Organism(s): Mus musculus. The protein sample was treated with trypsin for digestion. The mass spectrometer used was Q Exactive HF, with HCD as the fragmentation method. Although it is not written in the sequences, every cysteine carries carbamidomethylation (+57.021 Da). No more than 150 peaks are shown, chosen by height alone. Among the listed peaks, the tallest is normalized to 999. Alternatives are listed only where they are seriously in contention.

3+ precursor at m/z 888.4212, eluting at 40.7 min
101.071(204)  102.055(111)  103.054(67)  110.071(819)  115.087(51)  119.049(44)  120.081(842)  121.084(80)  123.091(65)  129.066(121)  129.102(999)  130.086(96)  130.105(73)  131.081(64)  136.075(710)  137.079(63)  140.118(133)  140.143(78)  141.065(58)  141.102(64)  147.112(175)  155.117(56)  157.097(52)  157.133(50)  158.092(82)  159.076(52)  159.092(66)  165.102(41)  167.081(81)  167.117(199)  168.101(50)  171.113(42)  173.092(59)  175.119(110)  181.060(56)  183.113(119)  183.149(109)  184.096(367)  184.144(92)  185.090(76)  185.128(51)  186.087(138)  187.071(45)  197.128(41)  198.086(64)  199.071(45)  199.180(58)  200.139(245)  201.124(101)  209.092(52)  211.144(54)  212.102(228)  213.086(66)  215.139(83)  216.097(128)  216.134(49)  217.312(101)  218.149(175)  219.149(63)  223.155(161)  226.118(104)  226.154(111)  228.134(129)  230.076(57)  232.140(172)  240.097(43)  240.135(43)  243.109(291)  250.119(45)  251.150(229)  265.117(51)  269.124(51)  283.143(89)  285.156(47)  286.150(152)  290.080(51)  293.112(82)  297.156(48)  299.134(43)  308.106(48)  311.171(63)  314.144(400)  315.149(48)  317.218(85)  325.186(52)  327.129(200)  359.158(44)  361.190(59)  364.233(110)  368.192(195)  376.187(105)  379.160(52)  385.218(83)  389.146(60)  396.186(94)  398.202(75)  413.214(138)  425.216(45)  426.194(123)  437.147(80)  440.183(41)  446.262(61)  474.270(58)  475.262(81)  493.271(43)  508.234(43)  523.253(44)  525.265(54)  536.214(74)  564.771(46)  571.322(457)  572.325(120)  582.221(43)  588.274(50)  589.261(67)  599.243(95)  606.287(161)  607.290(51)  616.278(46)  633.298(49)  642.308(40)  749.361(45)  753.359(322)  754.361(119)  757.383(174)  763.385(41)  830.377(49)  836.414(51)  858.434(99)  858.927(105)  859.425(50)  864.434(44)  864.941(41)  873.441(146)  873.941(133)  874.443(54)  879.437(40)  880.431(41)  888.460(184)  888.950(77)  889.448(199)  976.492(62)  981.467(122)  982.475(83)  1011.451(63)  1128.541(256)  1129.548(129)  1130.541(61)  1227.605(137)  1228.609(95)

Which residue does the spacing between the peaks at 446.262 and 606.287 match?
Gap: 160.025 | Match: cysteine (C) with carbamidomethylation | Residue mass: 160.031

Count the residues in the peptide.
23 amino acid residues.

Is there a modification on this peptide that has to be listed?
Yes, namely succinylation on K17.

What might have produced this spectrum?
GANAVGYTNYPDNVVFK(succ)FCEVAK 99%

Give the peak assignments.
a2: 101.071
imm E: 102.055
imm F: 120.081
imm F 13C: 121.084
b2: 129.066
y1-H2O: 129.102
y1-NH3: 130.086
y1-H2O 13C: 130.105
imm Y: 136.075
imm Y 13C: 137.079
y1: 147.112
y2-H2O: 200.139
y2-NH3: 201.124
y2: 218.149
AVG internal: 228.134
b3: 243.109
NAV internal: 285.156
a4: 286.150
b4: 314.144
b4 13C: 315.149
y3: 317.218
PDN internal: 327.129
YTN internal: 379.160
a5: 385.218
CEV internal: 389.146
b5-NH3: 396.186
b5: 413.214
PDNV internal: 426.194
FCE internal: 437.147
y4: 446.262
FK(succ)F internal: 523.253
PDNVV internal: 525.265
K(succ)FC internal: 536.214
y8^2: 564.771
y5-H2O: 588.274
y5-NH3: 589.261
y5: 606.287
y5 13C: 607.290
b7-NH3: 616.278
b7: 633.298
y6: 753.359
y6 13C: 754.361
b9-H2O: 830.377
y7: 981.467
y7 13C: 982.475
b10: 1011.451
y8: 1128.541
y8 13C: 1129.548
y9: 1227.605
y9 13C: 1228.609

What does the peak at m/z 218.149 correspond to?
At m/z 218.149 the ion is y2, which denotes the last 2 residues (AK), charge 1+.

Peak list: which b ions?
b2, b3, b4, b5, b7 and b10.